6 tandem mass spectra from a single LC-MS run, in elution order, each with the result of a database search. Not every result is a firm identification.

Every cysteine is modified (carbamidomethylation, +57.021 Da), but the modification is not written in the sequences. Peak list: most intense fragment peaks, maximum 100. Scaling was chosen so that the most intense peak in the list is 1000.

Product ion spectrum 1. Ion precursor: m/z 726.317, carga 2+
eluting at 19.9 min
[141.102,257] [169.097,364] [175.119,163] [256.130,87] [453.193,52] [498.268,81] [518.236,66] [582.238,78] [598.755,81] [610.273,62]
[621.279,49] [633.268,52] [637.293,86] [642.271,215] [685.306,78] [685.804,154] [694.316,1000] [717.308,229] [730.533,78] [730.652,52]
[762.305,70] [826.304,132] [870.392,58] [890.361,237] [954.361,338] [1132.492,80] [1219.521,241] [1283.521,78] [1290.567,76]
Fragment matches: no ion series assigned
Shortlist: no peptide assigned

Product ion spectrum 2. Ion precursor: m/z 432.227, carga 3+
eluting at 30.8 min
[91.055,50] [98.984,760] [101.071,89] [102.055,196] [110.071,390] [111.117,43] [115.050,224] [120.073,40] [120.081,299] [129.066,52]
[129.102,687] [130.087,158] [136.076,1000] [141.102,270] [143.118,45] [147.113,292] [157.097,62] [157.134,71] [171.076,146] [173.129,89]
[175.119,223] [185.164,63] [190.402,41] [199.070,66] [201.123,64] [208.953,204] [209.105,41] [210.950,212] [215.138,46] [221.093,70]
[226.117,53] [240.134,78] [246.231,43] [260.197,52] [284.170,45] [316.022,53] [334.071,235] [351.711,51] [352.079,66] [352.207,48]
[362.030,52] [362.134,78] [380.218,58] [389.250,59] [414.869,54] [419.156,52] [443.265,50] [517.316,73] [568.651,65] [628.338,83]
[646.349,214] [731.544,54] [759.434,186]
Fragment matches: imm. Y = 136.076; y1-H2O = 129.102; y1 = 147.113; y4 = 646.349; a1 = 102.055; y5 = 759.434; y1-NH3 = 130.087; imm. Q = 101.071; y4-H2O = 628.338; b3-H2O = 362.134; b2-H2O = 199.070; y2 = 389.250; y5^2+ = 380.218; b4-H2O = 419.156
Shortlist:
1. ESYGVIEQK[GG]K, probability 0.90
Modifications: a diglycine remnant of ubiquitin on K9
Calculated mass: 1293.6565 Da
Matched intensity: 41%

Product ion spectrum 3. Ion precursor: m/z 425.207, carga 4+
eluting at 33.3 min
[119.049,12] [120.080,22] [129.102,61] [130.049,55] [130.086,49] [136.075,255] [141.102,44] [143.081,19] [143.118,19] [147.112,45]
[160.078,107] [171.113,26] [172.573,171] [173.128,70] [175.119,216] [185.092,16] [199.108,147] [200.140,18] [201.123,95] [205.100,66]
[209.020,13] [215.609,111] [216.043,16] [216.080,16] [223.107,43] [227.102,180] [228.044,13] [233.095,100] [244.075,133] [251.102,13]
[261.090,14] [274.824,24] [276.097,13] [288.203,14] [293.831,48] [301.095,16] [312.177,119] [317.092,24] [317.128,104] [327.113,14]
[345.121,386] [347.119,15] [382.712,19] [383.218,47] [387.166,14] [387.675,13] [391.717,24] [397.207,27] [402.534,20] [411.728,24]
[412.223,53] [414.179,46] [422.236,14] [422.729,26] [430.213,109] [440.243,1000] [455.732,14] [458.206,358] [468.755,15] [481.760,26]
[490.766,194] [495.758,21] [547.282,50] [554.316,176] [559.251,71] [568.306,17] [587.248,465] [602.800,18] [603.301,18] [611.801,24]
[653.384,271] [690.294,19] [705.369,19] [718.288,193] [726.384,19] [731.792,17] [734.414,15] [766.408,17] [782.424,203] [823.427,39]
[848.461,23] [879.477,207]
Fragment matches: no ion series assigned
Shortlist: not identified

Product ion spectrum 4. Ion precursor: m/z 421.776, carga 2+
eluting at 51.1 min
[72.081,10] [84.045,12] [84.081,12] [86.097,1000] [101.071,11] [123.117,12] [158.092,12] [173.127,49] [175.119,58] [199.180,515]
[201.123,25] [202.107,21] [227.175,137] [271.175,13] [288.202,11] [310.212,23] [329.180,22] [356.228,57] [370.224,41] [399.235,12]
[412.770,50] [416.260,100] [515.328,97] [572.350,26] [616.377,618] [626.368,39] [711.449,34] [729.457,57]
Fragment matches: imm. L/I = 86.097; y5 = 616.377; a2 = 199.180; b2 = 227.175; y3 = 416.260; y4 = 515.328; y1 = 175.119; y6 = 729.457; y6-H2O^2+ = 356.228; prec-H2O^2+ = 412.770; internal TV-CO = 173.127; y6-H2O = 711.449; internal TV = 201.123; b3-H2O = 310.212; internal TVQ = 329.180; y2-NH3 = 271.175; y3-NH3 = 399.235; y1-NH3 = 158.092; imm. Q-NH3 = 84.045; y2 = 288.202; imm. Q = 101.071; imm. V = 72.081
Shortlist:
1. LLTVQLR, probability 0.98
Modifications: none
Calculated mass: 841.5385 Da
Matched intensity: 95%

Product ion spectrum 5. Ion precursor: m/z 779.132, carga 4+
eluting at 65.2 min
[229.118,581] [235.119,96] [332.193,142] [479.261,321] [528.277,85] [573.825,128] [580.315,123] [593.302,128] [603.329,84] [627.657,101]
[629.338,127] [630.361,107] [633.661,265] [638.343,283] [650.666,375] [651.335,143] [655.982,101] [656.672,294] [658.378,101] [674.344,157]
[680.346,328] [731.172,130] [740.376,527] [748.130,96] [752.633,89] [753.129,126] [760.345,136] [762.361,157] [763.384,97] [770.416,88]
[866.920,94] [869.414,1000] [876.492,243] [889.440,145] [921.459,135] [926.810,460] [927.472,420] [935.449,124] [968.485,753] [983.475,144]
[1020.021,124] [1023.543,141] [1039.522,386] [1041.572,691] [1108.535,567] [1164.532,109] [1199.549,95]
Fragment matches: no ion series assigned
Shortlist: no confident match

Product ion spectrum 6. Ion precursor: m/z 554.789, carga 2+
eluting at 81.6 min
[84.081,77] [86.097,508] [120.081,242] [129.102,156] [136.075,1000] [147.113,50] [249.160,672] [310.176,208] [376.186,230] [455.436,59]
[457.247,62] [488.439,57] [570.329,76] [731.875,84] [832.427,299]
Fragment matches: imm. Y = 136.075; a2 = 249.160; imm. L/I = 86.097; y6 = 832.427; imm. F = 120.081; internal IFD = 376.186; y2 = 310.176; y1-H2O = 129.102; imm. K-NH3 = 84.081; y4 = 570.329; y3 = 457.247; y1 = 147.113
Shortlist:
1. YIFDLFYK, probability 0.95
Modifications: none
Calculated mass: 1107.5641 Da
Matched intensity: 95%

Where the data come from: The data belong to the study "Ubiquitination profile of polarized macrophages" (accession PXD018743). The sample analysed here came from Mus musculus. The sample: material: macrophages; treatment: vehicle (PBS); extract: K-ε-GG ubiquitin remnant peptide enrichment. The proteins underwent trypsin digestion. Precursors were fragmented using HCD; instrument: Q Exactive.